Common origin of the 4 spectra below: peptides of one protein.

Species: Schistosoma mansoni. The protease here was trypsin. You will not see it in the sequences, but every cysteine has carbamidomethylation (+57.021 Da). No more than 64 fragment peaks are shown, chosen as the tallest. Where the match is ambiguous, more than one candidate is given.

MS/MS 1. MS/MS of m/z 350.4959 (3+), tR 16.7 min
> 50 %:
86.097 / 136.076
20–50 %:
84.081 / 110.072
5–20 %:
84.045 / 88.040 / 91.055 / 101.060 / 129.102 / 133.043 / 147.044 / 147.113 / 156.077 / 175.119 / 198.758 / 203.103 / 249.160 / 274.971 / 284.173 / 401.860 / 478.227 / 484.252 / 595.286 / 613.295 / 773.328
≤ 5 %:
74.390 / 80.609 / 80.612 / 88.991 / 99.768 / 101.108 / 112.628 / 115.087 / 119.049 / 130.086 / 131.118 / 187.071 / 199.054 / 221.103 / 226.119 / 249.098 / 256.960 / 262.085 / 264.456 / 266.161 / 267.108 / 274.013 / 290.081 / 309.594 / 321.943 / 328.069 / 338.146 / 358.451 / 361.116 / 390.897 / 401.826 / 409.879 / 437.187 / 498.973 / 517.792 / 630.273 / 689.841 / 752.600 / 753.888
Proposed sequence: YICEAEHK
Assignment confidence: 99%
Ions assigned:
Imm-E-H2O: 84.045
Imm-K-NH3: 84.081
Imm-L/I: 86.097
Imm-K: 101.108
Imm-H: 110.072
y1-H2O: 129.102
y1-NH3: 130.086
Imm-C(cam): 133.043
Imm-Y: 136.076
y1: 147.113
int(EH-H2O): 249.098
a2: 249.160
int(CE-CO): 262.085
y2-H2O: 266.161
int(EH): 267.108
y2: 284.173
int(CE): 290.081
int(AEH): 338.146
int(CEA): 361.116
b3: 437.187
y4: 484.252
y5-H2O: 595.286
y5: 613.295
y6: 773.328

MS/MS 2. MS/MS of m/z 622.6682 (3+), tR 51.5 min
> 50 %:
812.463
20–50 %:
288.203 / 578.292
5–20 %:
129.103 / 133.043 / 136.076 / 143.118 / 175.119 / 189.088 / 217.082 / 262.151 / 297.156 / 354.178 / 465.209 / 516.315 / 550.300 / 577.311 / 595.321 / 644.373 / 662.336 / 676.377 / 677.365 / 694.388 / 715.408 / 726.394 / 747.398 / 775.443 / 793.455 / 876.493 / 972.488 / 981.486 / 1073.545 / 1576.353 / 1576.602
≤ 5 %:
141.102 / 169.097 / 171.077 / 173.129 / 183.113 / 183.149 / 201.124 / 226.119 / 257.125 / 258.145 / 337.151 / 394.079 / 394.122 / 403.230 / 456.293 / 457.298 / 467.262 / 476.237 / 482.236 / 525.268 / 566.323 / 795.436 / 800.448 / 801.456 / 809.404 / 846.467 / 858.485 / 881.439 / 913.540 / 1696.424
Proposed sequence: QPQQIVVTCPAQIDIR
Assignment confidence: 99%
Ions assigned:
Imm-C(cam): 133.043
int(PA-CO): 141.102
int(PA): 169.097
int(VT-CO): 173.129
y1: 175.119
int(VT-H2O): 183.113
int(VT): 201.124
b2: 226.119
int(QQ): 257.125
y2: 288.203
int(PAQ): 297.156
b3-NH3: 337.151
b3: 354.178
y3: 403.230
b4-NH3: 465.209
int(PQQI): 467.262
b4: 482.236
y4: 516.315
int(PAQID): 525.268
b5-H2O: 577.311
b5-NH3: 578.292
b5: 595.321
y5: 644.373
b6-H2O: 676.377
b6-NH3: 677.365
b6: 694.388
y6: 715.408
b7-H2O: 775.443
b7: 793.455
y7-NH3: 795.436
y7: 812.463
b8-H2O: 876.493
y8: 972.488
y9: 1073.545

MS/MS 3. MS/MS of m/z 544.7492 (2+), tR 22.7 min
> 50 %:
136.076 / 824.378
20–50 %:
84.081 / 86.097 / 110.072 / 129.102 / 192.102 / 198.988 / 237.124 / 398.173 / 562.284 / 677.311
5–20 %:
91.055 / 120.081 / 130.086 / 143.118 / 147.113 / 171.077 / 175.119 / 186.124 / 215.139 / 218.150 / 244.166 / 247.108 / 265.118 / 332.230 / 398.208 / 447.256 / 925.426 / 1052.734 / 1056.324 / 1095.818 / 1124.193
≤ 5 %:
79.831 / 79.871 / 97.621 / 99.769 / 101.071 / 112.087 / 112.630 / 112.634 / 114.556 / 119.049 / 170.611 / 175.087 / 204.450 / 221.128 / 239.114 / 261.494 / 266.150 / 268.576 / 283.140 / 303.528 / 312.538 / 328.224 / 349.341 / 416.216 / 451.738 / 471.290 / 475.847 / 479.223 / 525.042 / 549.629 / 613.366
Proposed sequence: YTFDDDGKK
Assignment confidence: 99%
Ions assigned:
Imm-K-NH3: 84.081
Imm-F: 120.081
y1-H2O: 129.102
y1-NH3: 130.086
Imm-Y: 136.076
y1: 147.113
int(GK): 186.124
a2: 237.124
b2-H2O: 247.108
b2: 265.118
y3: 332.230
y4: 447.256
y5: 562.284
y6: 677.311
y7: 824.378
y8: 925.426

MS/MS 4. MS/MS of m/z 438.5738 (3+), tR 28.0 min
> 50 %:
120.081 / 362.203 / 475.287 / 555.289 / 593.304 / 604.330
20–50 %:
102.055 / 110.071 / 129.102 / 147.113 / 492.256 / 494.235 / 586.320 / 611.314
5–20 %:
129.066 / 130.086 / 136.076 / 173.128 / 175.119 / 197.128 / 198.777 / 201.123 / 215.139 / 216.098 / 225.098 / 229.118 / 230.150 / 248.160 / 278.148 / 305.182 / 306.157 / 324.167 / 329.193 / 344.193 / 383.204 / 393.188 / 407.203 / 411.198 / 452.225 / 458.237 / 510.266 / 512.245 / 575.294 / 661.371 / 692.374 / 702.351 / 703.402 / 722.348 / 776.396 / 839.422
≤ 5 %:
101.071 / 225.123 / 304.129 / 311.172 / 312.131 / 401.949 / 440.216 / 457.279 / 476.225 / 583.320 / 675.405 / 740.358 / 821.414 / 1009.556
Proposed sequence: VSHSVTVEIGGTK
Assignment confidence: 99%
Ions assigned:
Imm-E: 102.055
Imm-H: 110.071
y1-H2O: 129.102
y1-NH3: 130.086
y1: 147.113
int(VT-CO): 173.128
int(VT): 201.123
int(GGT): 216.098
int(SH): 225.098
int(VE): 229.118
y2-H2O: 230.150
y2: 248.160
y3: 305.182
int(SHS): 312.131
b3: 324.167
y4-H2O: 344.193
y4: 362.203
a4: 383.204
b4-H2O: 393.188
b4: 411.198
y5-H2O: 457.279
y5: 475.287
b5-H2O: 492.256
b5: 510.266
b12-H2O(2+): 575.294
a6: 583.320
y6-H2O: 586.320
b6-H2O: 593.304
y6: 604.330
b6: 611.314
b7-H2O: 692.374
y7: 703.402
b8-H2O: 821.414
b8: 839.422

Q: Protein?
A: Hemicentin-1 (A0A5K4FDL1).